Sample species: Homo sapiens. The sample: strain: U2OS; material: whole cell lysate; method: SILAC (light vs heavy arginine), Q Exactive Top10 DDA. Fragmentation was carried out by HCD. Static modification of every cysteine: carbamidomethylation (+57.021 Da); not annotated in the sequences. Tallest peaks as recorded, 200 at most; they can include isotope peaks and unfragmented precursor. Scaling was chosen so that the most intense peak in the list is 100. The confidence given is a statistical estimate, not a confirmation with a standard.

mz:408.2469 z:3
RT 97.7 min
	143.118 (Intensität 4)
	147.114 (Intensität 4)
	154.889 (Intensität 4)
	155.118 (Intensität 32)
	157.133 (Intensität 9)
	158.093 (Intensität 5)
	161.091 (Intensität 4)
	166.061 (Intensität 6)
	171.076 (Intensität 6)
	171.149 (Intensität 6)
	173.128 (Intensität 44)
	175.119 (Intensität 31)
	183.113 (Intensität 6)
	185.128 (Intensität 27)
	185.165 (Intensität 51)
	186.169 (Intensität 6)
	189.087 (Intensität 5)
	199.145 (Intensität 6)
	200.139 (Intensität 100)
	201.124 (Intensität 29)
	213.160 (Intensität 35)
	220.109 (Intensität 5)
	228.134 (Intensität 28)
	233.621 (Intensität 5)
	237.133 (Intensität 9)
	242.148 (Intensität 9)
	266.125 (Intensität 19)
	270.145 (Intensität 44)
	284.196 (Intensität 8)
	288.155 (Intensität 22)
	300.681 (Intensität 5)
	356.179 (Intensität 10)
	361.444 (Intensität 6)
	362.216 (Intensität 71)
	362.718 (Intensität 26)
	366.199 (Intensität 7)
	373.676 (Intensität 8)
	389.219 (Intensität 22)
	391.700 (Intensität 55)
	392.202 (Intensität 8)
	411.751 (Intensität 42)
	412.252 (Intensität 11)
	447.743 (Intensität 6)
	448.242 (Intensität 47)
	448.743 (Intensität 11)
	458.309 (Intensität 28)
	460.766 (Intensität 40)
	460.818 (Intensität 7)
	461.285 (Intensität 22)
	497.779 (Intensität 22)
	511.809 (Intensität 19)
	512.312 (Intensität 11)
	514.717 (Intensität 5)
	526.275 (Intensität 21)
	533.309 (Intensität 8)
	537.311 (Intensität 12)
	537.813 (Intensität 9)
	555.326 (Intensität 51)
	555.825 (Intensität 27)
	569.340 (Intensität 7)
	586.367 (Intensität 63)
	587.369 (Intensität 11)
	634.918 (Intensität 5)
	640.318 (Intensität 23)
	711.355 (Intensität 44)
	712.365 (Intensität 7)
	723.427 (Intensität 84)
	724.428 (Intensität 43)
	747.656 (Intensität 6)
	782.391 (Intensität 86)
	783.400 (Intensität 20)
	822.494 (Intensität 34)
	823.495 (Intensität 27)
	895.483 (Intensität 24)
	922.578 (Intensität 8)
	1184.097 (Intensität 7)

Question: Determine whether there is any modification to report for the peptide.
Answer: Negative.

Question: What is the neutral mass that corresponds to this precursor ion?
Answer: The m/z less the proton mass (1.00728), all multiplied by 3, is 1221.719 Da.

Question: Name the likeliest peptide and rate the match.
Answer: ISTVVHQGLIR (confidence 99%)

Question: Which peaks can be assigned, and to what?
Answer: y1-17 158.093; a2 173.128; y1 175.119; b2-18 183.113; b2 201.124; int STV-18 270.145; int GLI 284.196; int STV 288.155; y6(2+) 362.216; y6(2+) M+1 362.718; y7(2+) 411.751; y7(2+) M+1 412.252; y4 458.309; y8(2+) 461.285; y9(2+) 511.809; y9(2+) M+1 512.312; y10(2+) 555.326; y10(2+) M+1 555.825; y5-17 569.340; y5 586.367; y5 M+1 587.369; y6 723.427; y6 M+1 724.428; y7 822.494; y7 M+1 823.495

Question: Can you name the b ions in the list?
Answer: b2.

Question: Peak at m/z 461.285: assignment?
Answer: The peak at m/z 461.285 is the ion y8(2+), which here means the last 8 residues (VVHQGLIR), charge 2+.

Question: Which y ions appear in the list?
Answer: y1, y4, y5, y6, y7, y8, y9 and y10.

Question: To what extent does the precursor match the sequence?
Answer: With a calculated m/z of 408.2471, the error comes to -0.4 ppm.